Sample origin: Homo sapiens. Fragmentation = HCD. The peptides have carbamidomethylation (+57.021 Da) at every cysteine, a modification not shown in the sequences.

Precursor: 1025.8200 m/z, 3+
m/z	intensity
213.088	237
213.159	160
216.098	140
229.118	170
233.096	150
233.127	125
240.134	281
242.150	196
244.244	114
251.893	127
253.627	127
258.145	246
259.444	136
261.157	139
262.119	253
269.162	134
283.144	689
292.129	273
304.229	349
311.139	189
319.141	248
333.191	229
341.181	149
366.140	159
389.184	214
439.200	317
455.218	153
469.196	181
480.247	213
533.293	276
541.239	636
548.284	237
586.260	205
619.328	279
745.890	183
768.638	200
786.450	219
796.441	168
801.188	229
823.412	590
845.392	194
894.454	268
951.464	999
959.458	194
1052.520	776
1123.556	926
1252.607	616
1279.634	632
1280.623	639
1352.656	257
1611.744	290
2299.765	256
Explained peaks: int(ASG) (216.098); int(SGL-18) (240.134); int(SGL) (258.145); b3 (319.141); y2 (333.191); y4 (548.284); b6-18 (586.260); y5 (619.328); y7 (823.412); y8 (894.454); y9 (951.464); y10 (1052.520); y11 (1123.556); y12 (1252.607)
Assignment: GNFN(+0.98)GLEGDDFKTASGLVEATGAGFANTWK
Posterior probability: 0.75
Also possible: GNFNGLEGDDFKTASGLVEATGAGFANTWK as its M+1 isotope, 0.10
Either deamidation, or the instrument picked a heavier isotope.
Protein: Mucin-2 (MUC2, Q02817)
Residues: 529-558
Species: Homo sapiens
Neutral mass: 3074.438 Da